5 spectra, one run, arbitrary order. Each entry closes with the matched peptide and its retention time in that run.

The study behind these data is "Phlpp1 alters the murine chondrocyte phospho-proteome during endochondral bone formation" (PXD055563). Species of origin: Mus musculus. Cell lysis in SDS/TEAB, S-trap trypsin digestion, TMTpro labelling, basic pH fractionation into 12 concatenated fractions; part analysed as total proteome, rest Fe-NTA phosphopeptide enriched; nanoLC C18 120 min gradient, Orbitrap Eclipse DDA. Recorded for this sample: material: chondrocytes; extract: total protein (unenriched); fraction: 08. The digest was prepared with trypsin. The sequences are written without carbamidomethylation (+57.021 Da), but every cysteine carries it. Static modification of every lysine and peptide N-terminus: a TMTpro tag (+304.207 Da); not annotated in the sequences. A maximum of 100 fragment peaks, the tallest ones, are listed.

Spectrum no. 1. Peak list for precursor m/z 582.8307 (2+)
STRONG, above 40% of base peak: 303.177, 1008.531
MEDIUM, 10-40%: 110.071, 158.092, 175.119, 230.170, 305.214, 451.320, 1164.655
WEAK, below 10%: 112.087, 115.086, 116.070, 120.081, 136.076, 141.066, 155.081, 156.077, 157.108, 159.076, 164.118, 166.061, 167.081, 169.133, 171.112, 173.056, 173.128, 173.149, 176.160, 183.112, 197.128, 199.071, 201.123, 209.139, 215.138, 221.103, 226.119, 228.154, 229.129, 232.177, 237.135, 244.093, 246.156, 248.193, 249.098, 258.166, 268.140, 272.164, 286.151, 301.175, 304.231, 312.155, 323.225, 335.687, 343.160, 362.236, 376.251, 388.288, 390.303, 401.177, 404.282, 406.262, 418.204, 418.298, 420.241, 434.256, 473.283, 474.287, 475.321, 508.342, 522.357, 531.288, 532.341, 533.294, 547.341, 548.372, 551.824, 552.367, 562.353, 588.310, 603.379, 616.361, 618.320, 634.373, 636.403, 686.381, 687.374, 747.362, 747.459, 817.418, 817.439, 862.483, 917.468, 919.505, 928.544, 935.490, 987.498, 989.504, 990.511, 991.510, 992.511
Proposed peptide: LESIDGAR 99%
Identified fragments: 112.087 immonium R-NH3 | 157.108 y1-H2O | 158.092 y1-NH3 | 175.119 y1 | 229.129 y2-NH3 | 244.093 internal-DGA | 246.156 y2 | 286.151 y3-NH3 | 303.177 y3 | 305.214 cleaved tag | 390.303 a1 | 401.177 y4-NH3 | 418.204 y4 | 418.298 b1 | 531.288 y5 | 547.341 b2 | 616.361 b3-H2O | 618.320 y6 | 634.373 b3 | 747.362 y7 | 747.459 b4 | 862.483 b5 | 919.505 b6 | 1164.655 precursor
Elution time: 57.4 minutes

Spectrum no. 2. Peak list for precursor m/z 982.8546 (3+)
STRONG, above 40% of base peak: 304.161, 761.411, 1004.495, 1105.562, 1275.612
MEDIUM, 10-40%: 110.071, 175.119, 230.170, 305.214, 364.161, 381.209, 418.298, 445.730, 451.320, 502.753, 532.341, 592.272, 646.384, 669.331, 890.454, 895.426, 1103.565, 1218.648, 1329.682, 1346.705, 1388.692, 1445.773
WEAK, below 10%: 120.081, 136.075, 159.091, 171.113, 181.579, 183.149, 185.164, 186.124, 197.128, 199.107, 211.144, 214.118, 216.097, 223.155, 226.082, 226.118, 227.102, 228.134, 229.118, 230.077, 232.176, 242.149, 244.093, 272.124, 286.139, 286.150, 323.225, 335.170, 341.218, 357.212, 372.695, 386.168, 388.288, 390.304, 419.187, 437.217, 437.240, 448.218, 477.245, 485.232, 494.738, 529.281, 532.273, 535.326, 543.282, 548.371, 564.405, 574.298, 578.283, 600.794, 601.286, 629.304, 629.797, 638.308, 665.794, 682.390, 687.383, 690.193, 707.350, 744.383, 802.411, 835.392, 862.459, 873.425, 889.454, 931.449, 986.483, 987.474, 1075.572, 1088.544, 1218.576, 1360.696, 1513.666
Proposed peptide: LNNDENVDGLLVQLPLPEHIDER 99%
Identified fragments: 110.071 immonium H | 171.113 internal-GL | 175.119 y1 | 183.149 internal-LP-CO | 186.124 internal-NV-CO | 199.107 internal-PE-CO | 211.144 internal-LP | 214.118 internal-NV | 216.097 internal-EN-CO | 226.082 internal-EN-H2O | 227.102 internal-PE | 228.134 internal-VQ | 229.118 internal-ID | 230.077 internal-ND | 242.149 internal-QL | 244.093 internal-EN | 272.124 internal-VDG | 286.139 internal-DGL | 286.150 y2-H2O | 304.161 y2 | 305.214 cleaved tag | 335.170 y5 2+ | 341.218 internal-LVQ | 364.161 internal-PEH | 386.168 internal-NVDG | 390.304 a1 | 418.298 b1 | 419.187 y3 | 437.240 internal-PLPE | 448.218 y7 2+ | 477.245 internal-LPEH | 532.273 y4 | 532.341 b2 | 574.298 internal-PLPEH | 592.272 internal-PEHID | 646.384 b3 | 669.331 y5 | 687.383 internal-PLPEHI | 744.383 b4-NH3 | 761.411 b4 | 862.459 a5 | 873.425 b5-NH3 | 890.454 b5 | 895.426 y7 | 986.483 b6-H2O | 987.474 b6-NH3 | 1004.495 b6 | 1075.572 a7 | 1088.544 y9-NH3 | 1103.565 b7 | 1105.562 y9 | 1218.648 y10 | 1275.612 b9 | 1329.682 y11-NH3 | 1346.705 y11 | 1360.696 a10 | 1388.692 b10 | 1445.773 y12
Elution time: 111.3 minutes

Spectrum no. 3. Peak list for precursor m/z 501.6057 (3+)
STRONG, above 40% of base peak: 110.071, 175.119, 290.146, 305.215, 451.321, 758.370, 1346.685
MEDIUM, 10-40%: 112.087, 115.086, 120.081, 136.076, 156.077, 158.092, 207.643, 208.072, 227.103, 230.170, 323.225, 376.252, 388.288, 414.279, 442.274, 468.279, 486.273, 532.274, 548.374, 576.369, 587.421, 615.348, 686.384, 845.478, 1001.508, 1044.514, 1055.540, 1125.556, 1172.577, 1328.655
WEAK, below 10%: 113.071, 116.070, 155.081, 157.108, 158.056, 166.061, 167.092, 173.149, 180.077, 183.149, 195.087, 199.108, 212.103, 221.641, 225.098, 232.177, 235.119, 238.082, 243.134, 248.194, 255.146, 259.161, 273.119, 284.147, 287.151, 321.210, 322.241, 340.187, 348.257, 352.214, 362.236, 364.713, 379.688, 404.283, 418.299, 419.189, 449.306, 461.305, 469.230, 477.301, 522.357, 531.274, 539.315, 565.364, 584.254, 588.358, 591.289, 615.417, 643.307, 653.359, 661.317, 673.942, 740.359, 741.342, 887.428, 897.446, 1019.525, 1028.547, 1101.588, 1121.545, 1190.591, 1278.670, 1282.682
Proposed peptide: HFRPELEDR 99%
Identified fragments: 110.071 immonium H | 112.087 immonium R-NH3 | 120.081 immonium F | 157.108 y1-H2O | 158.092 y1-NH3 | 175.119 y1 | 221.641 b1 2+ | 273.119 y2-NH3 | 290.146 y2 | 305.215 cleaved tag | 340.187 internal-PEL | 364.713 b3-NH3 2+ | 379.688 y6 2+ | 414.279 a1 | 419.189 y3 | 442.274 b1 | 469.230 internal-PELE | 486.273 b5 2+ | 531.274 y8 2+ | 532.274 y4 | 584.254 internal-PELED | 643.307 y5-H2O | 661.317 y5 | 740.359 y6-H2O | 741.342 y6-NH3 | 758.370 y6 | 897.446 y7-NH3 | 1044.514 y8-NH3
Elution time: 41.5 minutes

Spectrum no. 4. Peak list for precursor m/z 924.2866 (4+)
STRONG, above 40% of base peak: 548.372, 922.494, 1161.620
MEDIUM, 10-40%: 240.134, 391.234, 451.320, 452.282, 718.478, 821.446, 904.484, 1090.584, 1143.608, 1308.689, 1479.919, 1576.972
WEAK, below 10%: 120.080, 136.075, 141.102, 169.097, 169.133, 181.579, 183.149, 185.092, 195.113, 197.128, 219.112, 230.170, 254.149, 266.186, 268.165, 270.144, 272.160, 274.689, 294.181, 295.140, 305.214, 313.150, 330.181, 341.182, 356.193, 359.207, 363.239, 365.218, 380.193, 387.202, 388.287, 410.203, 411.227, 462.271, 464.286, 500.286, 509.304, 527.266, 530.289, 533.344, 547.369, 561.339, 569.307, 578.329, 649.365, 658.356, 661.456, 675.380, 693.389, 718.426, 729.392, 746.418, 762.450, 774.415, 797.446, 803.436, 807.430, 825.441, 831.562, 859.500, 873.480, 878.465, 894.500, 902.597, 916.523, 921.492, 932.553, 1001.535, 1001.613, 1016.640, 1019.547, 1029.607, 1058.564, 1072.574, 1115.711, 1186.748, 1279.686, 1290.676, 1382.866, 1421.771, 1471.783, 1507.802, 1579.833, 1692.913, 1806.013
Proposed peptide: FGPSQTPAAFLSALLPSQPPPVAVNALGLPK 99%
Identified fragments: 120.080 immonium F | 141.102 internal-PA-CO | 169.097 internal-PA | 169.133 internal-PV-CO | 185.092 internal-PS | 195.113 internal-PP | 197.128 internal-PV | 219.112 internal-AF | 240.134 internal-PAA | 254.149 internal-LSA-H2O | 268.165 internal-PVA | 270.144 internal-TPA | 272.160 internal-LSA | 274.689 y2 2+ | 294.181 internal-PPV | 295.140 internal-PSQ-H2O | 305.214 cleaved tag | 313.150 internal-PSQ | 341.182 internal-TPAA | 356.193 internal-AVNA | 365.218 internal-PPVA | 387.202 internal-PAAF | 391.234 internal-PPPV | 410.203 internal-PSQP | 451.320 y1 | 452.282 b1 | 462.271 internal-PPPVA | 464.286 internal-PPVAV | 500.286 internal-PAAFL | 509.304 b2 | 548.372 y2 | 561.339 internal-PPPVAV | 578.329 internal-PPVAVN | 661.456 y3 | 675.380 b4-H2O | 693.389 b4 | 718.478 y4 | 803.436 b5-H2O | 821.446 b5 | 831.562 y5 | 894.500 a6 | 902.597 y6 | 904.484 b6-H2O | 922.494 b6 | 1001.535 b7-H2O | 1001.613 y17 2+ | 1016.640 y7 | 1019.547 b7 | 1072.574 b8-H2O | 1090.584 b8 | 1115.711 y8 | 1143.608 b9-H2O | 1161.620 b9 | 1186.748 y9 | 1290.676 b10-H2O | 1308.689 b10 | 1382.866 y11 | 1421.771 b11 | 1479.919 y12 | 1576.972 y13 | 1579.833 b13 | 1692.913 b14 | 1806.013 b15
Elution time: 132.6 minutes

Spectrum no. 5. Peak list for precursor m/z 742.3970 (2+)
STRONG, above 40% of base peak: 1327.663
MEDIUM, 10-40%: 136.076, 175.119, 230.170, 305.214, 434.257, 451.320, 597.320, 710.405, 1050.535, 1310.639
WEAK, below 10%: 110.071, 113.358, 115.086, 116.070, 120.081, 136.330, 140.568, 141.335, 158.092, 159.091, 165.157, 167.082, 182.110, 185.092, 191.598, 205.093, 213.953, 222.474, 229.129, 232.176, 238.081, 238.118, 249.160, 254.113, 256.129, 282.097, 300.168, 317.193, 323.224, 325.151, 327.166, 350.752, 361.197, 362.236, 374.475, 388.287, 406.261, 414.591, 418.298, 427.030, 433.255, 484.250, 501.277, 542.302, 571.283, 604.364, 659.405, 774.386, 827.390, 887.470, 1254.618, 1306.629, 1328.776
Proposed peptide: EYLWSPSAAR 99%
Identified fragments: 136.076 immonium Y | 158.092 y1-NH3 | 159.091 immonium W | 175.119 y1 | 229.129 y2-NH3 | 238.118 internal-PSA-H2O | 256.129 internal-PSA | 300.168 y3-NH3 | 305.214 cleaved tag | 317.193 y3 | 327.166 internal-PSAA | 406.261 a1 | 434.257 b1 | 484.250 y5-NH3 | 501.277 y5 | 571.283 y6-NH3 | 597.320 b2 | 710.405 b3 | 774.386 y7 | 887.470 y8 | 1050.535 y9
Elution time: 78.7 minutes